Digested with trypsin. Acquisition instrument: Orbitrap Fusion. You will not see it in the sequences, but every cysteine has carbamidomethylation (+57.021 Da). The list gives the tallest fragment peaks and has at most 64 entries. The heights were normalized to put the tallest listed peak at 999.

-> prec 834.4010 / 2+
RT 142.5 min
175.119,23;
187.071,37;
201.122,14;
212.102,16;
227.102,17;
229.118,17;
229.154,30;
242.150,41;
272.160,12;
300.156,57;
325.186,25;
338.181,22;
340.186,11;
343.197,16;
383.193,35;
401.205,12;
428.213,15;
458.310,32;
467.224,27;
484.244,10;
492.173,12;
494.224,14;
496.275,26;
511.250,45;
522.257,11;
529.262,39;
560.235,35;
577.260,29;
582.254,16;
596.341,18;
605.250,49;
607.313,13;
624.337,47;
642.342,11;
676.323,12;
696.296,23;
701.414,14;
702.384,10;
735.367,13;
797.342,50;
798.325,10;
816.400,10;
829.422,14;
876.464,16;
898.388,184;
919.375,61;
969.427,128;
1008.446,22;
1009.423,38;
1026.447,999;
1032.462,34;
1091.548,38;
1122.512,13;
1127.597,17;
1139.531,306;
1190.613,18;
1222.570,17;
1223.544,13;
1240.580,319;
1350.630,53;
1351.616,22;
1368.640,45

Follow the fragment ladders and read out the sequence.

The precursor, m/z 834.4010 with charge state 2+, has neutral mass 1666.787 Da.

y-ion series, C-terminus onward, starting at 19.018 (water plus a proton):
y1 175.119: +156.101 = R
y2 338.181: +163.062 = Y
y3 467.224: +129.043 = E
y4 582.254: +115.030 = D
y5 696.296: +114.042 = N
y6 797.342: +101.046 = T
y7 898.388: +101.046 = T
y8 969.427: +71.039 = A
y9 1026.447: +57.020 = G
y10 1139.531: +113.084 = L/I
y11 1240.580: +101.049 = T
y12 1368.640: +128.060 = Q
Delta mass, final y ion to intact peptide (MH+): 299.15 = tentatively L/I + W, order unknown

From a start of one proton (1.007), the b ions read from the N-terminal end:
b? 187.071: +186.064 = tentatively W, or A + D, or E + G, order unknown
b? 300.156: +113.085 = L/I
b? 428.213: +128.057 = Q
b? 529.262: +101.049 = T
b? 642.342: +113.080 = L/I

Putting the steps together: [gap 186.064]LQTLGATTNDEYR. This is not a full sequence. Mass does not tell L from I, so L stands for either.

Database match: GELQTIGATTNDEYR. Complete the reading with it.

GE accounts for the 186.064 gap (calc. 186.064).
Whole peptide: calculated 1666.780 Da, measured 1666.787.

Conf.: firm
Labelled peaks: y1 (175.12) | b2 (187.07) | internal LQ (242.15) | a3 (272.16) | b3 (300.16) | internal LQT-H2O (325.19) | y2 (338.18) | internal LQT (343.20) | b4 (428.21) | y3 (467.22) | b5-H2O (511.25) | b5 (529.26) | y4 (582.25) | b6-H2O (624.34) | b6 (642.34) | y5 (696.30) | y6 (797.34) | y7 (898.39) | y8 (969.43) | y9-H2O (1008.45) | y9-NH3 (1009.42) | y9 (1026.45) | y10-NH3 (1122.51) | y10 (1139.53) | y11-H2O (1222.57) | y11-NH3 (1223.54) | y11 (1240.58) | y12-H2O (1350.63) | y12-NH3 (1351.62) | y12 (1368.64)